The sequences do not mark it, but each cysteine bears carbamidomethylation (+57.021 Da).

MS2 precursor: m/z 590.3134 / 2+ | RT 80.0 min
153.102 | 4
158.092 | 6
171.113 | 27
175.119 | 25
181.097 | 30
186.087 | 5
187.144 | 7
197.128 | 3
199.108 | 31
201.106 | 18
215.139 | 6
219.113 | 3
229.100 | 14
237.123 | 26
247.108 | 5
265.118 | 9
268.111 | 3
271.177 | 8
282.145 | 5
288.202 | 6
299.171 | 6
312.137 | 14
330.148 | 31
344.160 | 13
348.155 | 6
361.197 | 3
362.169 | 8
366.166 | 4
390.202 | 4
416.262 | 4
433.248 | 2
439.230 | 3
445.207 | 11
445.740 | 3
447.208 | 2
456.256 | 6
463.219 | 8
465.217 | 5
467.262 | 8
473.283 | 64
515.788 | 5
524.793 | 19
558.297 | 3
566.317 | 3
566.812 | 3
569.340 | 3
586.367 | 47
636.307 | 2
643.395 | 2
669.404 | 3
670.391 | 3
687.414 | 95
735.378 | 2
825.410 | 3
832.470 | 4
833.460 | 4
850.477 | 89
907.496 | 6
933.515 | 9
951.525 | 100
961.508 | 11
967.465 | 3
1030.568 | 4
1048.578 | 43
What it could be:
  MPTYTIGQLR 99%
Precursor mass error: +0.4 ppm | Intensity explained: 90% | Backbone bonds with an ion: 9 of 9 | Organism: Ruegeria pomeroyi | Residues the ladder does not order: none
Annotated peaks:
158.09: y1-NH3+
171.11: int. IG
175.12: y1+
181.10: int. PT-H2O
186.09: int. GQ
187.14: int. TI-CO
197.13: int. TI-H2O
199.11: int. PT
201.11: a2+
215.14: int. TI
229.10: b2+
237.12: int. TY-CO
247.11: int. TY-H2O
265.12: int. TY
271.18: y2-NH3+
288.20: y2+
299.17: int. IGQ
312.14: b3-H2O+
330.15: b3+
344.16: int. PTY-H2O
348.16: int. TYT-H2O
362.17: int. PTY
366.17: int. TYT
416.26: y3+
456.26: y4-NH3+
463.22: int. PTYT
467.26: y8-H2O++
473.28: y4+
515.79: y9-H2O++
524.79: y9++
569.34: y5-NH3+
586.37: y5+
669.40: y6-H2O+
670.39: y6-NH3+
687.41: y6+
832.47: y7-H2O+
850.48: y7+
933.52: y8-H2O+
951.53: y8+
1030.57: y9-H2O+
1048.58: y9+

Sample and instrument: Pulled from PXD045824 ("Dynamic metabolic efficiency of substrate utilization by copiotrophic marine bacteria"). Species in the dataset: Alteromonas macleodii and Ruegeria pomeroyi DSS-3. Sample details: strain: DSS-3; material: cells; medium: glucose + acetate. Digestion protease: trypsin. Instrument for these spectra: Orbitrap Fusion.